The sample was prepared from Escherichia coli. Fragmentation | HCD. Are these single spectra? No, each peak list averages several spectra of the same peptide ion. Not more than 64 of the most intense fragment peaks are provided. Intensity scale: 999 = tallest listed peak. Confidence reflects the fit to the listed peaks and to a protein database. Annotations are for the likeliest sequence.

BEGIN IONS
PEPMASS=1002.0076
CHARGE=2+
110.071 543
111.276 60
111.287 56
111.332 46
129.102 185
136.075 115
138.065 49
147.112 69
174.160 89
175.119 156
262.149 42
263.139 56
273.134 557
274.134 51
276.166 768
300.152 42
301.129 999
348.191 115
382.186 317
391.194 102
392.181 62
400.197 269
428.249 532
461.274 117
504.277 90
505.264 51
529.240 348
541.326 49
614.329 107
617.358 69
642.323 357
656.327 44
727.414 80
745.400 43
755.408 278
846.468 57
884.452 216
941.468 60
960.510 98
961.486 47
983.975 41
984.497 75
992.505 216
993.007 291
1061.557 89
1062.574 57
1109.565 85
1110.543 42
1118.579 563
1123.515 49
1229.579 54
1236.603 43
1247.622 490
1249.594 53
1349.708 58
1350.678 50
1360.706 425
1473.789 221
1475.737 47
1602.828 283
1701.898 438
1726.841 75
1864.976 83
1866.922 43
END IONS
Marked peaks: 175.119 [y1], 276.166 [y2], 391.194 [y3], 504.277 [y4], 617.358 [y5], 846.468 [y7], 961.486 [y8], 301.129 [b2], 400.197 [b3], 529.240 [b4], 642.323 [b5], 755.408 [b6], 884.452 [b7], 941.468 [b8], 727.414 [y6-H2O], 382.186 [b3-H2O], 273.134 [a2], 614.329 [a5], 993.007 [prec-H2O^2], 263.139 [int. YV], 300.152 [int. LEG], 392.181 [int. YVE], 505.264 [int. YVEL], 110.071 [H immonium], 136.075 [Y immonium], 274.134 [a2+i]
Candidate sequences:
* HYVELLEGTN(+0.98)TQLLDTR, 99%
Modifications: deamidation on N10
Chemical formula: C87H139N23O31
Intensity explained: 54%
Bonds covered: 14 of 16
Source protein: Nicotinate-nucleotide pyrophosphorylase [carboxylating] (nadC, P30011)
Position in protein: 137-153
Taxon: Escherichia coli